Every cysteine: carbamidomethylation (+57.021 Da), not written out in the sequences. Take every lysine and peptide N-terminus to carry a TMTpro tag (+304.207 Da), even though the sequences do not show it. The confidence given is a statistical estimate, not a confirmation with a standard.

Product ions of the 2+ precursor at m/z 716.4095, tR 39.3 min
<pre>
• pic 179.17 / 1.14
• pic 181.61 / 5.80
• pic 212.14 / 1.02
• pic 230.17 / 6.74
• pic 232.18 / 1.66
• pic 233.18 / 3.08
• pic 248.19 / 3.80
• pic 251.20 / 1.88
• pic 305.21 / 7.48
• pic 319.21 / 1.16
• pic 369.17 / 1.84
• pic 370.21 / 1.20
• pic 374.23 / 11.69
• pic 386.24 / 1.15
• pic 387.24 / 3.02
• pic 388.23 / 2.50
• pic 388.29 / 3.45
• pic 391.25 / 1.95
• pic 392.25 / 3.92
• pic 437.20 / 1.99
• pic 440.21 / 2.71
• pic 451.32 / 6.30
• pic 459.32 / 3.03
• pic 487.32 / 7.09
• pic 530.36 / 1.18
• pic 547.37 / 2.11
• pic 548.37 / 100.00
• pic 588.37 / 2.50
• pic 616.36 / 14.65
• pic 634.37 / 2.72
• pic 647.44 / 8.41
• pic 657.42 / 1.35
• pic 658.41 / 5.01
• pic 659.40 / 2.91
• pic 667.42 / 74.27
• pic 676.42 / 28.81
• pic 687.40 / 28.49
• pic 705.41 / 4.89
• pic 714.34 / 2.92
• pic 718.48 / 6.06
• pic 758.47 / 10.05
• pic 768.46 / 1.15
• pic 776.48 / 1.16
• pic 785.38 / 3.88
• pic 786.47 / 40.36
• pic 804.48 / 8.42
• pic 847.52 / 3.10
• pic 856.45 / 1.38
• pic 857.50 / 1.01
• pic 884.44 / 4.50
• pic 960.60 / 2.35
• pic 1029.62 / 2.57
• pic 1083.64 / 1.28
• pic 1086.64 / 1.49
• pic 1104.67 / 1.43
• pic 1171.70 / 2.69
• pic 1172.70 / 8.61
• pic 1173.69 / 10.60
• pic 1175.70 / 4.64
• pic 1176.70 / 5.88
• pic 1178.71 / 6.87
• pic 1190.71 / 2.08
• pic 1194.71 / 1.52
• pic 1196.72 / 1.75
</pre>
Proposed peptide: S(+79.97)LEAVPK
Posterior probability: 99%
Next best: none in contention
Modified residues: phosphorylation on S1
Molecular formula: C49[13C]14H109N10[15N]4O20P
Theoretical neutral mass: 1430.8031 Da
Mass error: +0.9 ppm
Share of listed intensity explained: 62%
Bonds covered: 6 of 6
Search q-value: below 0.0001
Protein: TBC1 domain family member 2A (TBC1D2, Q9BYX2)
Species: Homo sapiens
Precursor neutral mass: 1430.804 Da
Stretches of unproven order: none
Assignments: 548.37 -> y2+; 667.42 -> precursor-H3PO4++; 786.47 -> b5-H3PO4+; 687.40 -> b4-H3PO4+; 616.36 -> b3-H3PO4+; 647.44 -> y3+; 305.21 -> cleaved tag; 487.32 -> b2-H3PO4+; 451.32 -> y1+; 718.48 -> y4+; 884.44 -> b5+; 785.38 -> b4+; 847.52 -> y5+; 714.34 -> b3+; 960.60 -> y6+; 856.45 -> a5+; 530.36 -> y2-H2O+

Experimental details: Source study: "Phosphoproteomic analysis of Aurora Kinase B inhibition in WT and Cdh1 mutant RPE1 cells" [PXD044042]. The sample was taken from Homo sapiens. Sample details: strain: RPE1; material: cells; tmt mix: wild type and Cdh1 mutant, barasertib and untreated. Protein digestion was performed with trypsin. Instrument: Orbitrap Eclipse (fragmentation by HCD).